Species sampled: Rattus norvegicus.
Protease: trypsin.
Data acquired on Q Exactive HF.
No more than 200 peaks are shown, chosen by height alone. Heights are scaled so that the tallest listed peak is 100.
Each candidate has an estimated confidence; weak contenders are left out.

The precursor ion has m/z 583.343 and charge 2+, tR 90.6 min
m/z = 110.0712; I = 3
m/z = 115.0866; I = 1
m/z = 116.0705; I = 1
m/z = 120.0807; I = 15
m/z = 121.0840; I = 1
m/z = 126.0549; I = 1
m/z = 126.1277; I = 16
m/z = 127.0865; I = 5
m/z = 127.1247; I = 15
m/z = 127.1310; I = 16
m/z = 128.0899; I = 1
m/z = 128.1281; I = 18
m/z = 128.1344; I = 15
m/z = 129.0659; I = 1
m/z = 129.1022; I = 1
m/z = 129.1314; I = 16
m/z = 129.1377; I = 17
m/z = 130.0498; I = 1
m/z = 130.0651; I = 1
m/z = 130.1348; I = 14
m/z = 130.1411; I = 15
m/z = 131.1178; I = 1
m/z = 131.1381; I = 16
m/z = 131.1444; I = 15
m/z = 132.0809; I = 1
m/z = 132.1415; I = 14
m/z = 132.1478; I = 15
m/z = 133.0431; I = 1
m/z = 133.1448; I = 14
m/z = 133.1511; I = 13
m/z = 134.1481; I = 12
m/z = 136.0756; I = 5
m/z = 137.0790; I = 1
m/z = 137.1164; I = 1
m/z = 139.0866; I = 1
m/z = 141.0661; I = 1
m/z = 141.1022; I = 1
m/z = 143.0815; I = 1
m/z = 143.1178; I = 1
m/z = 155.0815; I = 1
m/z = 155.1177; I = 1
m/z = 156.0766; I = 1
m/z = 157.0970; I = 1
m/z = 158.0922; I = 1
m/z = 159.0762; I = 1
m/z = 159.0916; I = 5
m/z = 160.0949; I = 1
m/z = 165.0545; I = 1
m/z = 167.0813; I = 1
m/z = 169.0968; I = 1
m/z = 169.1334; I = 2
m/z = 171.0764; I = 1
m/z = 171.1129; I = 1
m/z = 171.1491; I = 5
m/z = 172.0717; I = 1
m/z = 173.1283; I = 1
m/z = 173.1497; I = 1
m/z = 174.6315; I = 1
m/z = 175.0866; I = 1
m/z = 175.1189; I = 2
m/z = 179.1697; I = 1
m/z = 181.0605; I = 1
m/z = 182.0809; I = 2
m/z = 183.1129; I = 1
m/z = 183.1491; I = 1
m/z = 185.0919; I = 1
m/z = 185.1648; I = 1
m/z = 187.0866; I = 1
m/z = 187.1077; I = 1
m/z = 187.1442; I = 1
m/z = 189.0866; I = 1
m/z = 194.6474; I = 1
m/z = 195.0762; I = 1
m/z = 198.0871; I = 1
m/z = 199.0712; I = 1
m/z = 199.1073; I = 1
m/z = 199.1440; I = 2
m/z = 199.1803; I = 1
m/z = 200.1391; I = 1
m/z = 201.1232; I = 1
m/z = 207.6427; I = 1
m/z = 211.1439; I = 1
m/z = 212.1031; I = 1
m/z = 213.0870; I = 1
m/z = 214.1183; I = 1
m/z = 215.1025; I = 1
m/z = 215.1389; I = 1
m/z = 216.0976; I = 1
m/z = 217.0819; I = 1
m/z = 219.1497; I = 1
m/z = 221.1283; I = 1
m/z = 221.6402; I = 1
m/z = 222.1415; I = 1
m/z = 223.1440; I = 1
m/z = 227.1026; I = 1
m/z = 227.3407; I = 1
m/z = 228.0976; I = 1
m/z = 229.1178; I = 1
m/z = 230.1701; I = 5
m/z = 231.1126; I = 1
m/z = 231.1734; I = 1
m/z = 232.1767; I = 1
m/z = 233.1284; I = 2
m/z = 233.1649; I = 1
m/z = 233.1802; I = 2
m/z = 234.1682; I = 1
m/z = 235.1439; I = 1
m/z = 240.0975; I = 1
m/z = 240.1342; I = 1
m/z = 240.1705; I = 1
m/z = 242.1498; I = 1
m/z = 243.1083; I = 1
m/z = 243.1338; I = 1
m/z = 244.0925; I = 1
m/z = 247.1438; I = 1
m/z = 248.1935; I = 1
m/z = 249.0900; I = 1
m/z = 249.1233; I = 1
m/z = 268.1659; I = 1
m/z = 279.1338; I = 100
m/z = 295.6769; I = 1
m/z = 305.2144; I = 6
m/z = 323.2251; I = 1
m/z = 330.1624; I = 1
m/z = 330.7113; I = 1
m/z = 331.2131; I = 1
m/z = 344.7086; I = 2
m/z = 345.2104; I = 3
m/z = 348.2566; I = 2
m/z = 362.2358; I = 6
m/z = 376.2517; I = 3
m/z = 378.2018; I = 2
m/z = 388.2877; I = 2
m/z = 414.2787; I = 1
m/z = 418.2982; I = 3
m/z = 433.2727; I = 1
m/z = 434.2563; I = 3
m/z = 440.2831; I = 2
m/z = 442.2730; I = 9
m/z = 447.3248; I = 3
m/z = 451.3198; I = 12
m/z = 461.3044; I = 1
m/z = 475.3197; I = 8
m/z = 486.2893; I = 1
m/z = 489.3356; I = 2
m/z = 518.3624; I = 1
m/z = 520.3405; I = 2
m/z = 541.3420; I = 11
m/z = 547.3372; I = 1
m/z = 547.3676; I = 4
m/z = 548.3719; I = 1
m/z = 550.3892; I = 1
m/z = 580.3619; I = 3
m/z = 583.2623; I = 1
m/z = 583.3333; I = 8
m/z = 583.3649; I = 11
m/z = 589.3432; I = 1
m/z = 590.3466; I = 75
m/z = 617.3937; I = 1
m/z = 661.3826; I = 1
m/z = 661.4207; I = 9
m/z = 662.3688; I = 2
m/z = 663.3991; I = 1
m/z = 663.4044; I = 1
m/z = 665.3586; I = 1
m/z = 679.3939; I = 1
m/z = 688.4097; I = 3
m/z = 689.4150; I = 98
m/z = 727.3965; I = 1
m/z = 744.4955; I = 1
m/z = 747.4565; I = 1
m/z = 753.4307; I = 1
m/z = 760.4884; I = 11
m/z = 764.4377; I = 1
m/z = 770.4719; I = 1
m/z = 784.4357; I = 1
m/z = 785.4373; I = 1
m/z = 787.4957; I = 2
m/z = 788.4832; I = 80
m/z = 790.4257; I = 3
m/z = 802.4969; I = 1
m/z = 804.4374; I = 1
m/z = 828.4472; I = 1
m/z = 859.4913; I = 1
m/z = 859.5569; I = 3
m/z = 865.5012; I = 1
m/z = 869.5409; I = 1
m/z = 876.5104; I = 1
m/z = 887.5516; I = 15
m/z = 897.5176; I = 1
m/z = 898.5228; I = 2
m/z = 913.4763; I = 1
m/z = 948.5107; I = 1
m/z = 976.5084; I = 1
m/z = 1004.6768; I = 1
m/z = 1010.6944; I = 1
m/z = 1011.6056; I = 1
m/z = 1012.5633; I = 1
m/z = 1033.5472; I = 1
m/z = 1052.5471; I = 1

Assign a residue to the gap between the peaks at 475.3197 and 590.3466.
Peak-to-peak difference 115.0269; matches aspartate (D), residue mass 115.0269.

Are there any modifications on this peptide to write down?
Yes - a TMTpro tag on the N-terminus.

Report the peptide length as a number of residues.
Length: 8 residues.

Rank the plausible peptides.
* (tmtpro)-GIDVVVPY	0.99

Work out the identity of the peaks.
279.1338 -> y2, 689.4150 -> b4, 788.4832 -> b5, 590.3466 -> b3, 128.1281 -> reporter, 129.1377 -> reporter, 131.1381 -> reporter, 129.1314 -> reporter, 127.1310 -> reporter, 126.1277 -> reporter, 128.1344 -> reporter, 132.1478 -> reporter, 127.1247 -> reporter, 130.1411 -> reporter, 131.1444 -> reporter, 887.5516 -> b6, 132.1415 -> reporter, 130.1348 -> reporter, 133.1448 -> reporter, 133.1511 -> reporter, 134.1481 -> reporter, 760.4884 -> a5, 661.4207 -> a4, 475.3197 -> b2, 305.2144 -> tag ion, 362.2358 -> b1, 171.1491 -> internal VV-CO, 136.0756 -> imm Y, 859.5569 -> a6, 447.3248 -> a2, 378.2018 -> y3, 182.0809 -> y1, 199.1440 -> internal VV, 229.1178 -> internal ID, 201.1232 -> internal ID-CO, 770.4719 -> b5-H2O, 187.1077 -> internal DV-CO, 215.1025 -> internal DV, 137.0790 -> imm Y isotope, 869.5409 -> b6-H2O